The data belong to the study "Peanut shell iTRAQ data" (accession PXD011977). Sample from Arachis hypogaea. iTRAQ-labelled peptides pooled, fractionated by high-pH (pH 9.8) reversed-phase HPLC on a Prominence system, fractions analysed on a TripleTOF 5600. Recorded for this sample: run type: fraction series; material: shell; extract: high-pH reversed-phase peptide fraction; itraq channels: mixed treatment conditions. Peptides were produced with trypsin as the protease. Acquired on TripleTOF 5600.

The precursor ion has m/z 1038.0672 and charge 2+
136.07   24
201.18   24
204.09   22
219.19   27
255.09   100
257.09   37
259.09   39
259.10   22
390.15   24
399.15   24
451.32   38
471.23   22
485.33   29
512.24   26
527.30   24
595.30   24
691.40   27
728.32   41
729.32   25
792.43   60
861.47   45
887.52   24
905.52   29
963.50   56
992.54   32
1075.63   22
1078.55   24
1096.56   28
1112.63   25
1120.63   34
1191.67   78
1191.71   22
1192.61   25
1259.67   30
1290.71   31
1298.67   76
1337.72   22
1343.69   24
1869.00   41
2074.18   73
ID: NILWSTTGSPLIPLMEFR, 60%; or none of these, 40%
Peak labels:
ion	m/z
y11	1259.67
b4	527.30
y12-NH3	1343.69